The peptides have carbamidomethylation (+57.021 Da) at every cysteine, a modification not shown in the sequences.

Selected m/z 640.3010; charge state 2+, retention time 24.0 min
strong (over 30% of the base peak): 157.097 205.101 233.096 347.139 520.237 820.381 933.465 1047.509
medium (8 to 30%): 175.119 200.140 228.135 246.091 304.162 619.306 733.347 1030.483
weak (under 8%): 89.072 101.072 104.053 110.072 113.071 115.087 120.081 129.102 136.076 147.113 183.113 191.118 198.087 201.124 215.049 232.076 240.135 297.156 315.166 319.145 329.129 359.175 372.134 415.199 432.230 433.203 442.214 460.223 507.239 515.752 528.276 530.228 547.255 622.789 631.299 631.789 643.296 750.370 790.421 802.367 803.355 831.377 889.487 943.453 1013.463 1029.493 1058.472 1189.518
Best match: TMNLSNVSEER
Confidence: 99%
Modifications: none | Chemical formula: C50H86N16O21S | Share of listed intensity explained: 82% | Cleavages seen: 9 of 10 | Protein: Aerobic respiration control protein ArcA (arcA, A0A6L9JUT7) | Residues: 121-131 | Neutral mass: 1278.587 Da
Peak labels: 104.05 Imm-M, 175.12 y_1, 183.11 internal LS-H2O, 200.14 internal NL-CO, 201.12 internal LS, 205.10 a_2, 228.14 internal NL, 233.10 b_2, 246.09 internal MN, 297.16 internal NLS-H2O, 304.16 y_2, 315.17 internal NLS, 319.15 a_3, 329.13 b_3-H2O, 347.14 b_3, 359.18 internal MNL, 415.20 y_3-H2O, 432.23 a_4, 433.20 y_3, 442.21 b_4-H2O, 460.22 b_4, 520.24 y_4, 530.23 b_5-NH3, 547.26 b_5, 619.31 y_5, 631.30 parent-H2O²⁺, 631.79 parent-NH3²⁺, 733.35 y_6, 802.37 y_7-H2O, 803.36 y_7-NH3, 820.38 y_7, 933.47 y_8, 1029.49 y_9-H2O, 1030.48 y_9-NH3, 1047.51 y_9

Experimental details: Sample source (organism): Photorhabdus laumondii. The enzyme used for digestion was trypsin. The data come from Q Exactive.